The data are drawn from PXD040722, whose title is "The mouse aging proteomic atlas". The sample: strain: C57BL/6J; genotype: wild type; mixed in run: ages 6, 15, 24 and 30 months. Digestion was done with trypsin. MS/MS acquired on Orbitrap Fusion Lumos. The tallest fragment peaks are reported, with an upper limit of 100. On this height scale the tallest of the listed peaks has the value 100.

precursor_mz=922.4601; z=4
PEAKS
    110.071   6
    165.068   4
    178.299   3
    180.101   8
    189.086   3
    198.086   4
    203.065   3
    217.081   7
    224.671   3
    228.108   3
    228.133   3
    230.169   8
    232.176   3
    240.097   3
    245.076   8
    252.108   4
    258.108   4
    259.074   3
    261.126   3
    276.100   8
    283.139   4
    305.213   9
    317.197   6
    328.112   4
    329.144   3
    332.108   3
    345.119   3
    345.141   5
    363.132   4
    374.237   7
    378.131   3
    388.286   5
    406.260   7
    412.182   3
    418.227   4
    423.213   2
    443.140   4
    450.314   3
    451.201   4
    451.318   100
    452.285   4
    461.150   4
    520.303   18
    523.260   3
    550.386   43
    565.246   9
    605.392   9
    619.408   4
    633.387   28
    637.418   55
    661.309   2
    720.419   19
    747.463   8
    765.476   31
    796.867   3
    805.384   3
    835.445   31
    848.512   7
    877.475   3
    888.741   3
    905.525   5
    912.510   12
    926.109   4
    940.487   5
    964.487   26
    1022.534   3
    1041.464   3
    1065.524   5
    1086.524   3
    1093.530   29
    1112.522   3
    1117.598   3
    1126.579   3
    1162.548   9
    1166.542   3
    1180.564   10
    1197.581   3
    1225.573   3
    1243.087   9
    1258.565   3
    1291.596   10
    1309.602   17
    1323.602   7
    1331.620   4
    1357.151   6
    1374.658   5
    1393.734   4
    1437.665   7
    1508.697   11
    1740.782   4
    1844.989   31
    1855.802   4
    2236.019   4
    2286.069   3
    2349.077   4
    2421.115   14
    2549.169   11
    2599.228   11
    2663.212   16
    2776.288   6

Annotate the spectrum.
451.318 [y1]; 550.386 [y2]; 637.418 [y3]; 765.476 [y4]; 912.510 [y5]; 406.260 [b1]; 520.303 [b2]; 633.387 [b3]; 720.419 [b4]; 835.445 [b5]; 964.487 [b6]; 1093.530 [b7]; 1180.564 [b8]; 1309.602 [b9]; 1437.665 [b10]; 1508.697 [b11]; 2349.077 [b18]; 1331.620 [b21(2+)]; 619.408 [y3-18]; 747.463 [y4-18]; 374.237 [y4-18(2+)]; 848.512 [y5-64]; 1162.548 [b8-18]; 1291.596 [b9-18]; 605.392 [a3]; 189.086 [int ES-28]; 203.065 [int SD]; 217.081 [int ES]; 228.133 [int NI]; 240.097 [int EQ-18]; 245.076 [int DE]; 252.108 [int HN]; 258.108 [int EQ]; 261.126 [int M(ox)L]; 276.100 [int M(ox)Q]; 329.144 [int EQA]; 332.108 [int SDE]; 345.119 [int M(ox)QS-18]; 345.141 [int SEQ]; 363.132 [int M(ox)QS]; 378.131 [int TEM(ox)]; 451.201 [int HNAQ]; 461.150 [int SDEE]; 110.071 [H immonium]; 305.213 [tag ion]

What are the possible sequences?
(tmtpro)-TNISDEESEQATEM(ox)LVHNAQNLM(ox)QSVK(tmtpro) - 0.99

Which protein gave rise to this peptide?
Vinculin (Vcl, Q64727), residues 1009 to 1035.

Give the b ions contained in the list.
b1, b2, b3, b4, b5, b6, b7, b8, b9, b10, b11, b18 and b21.

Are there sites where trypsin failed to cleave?
No, none.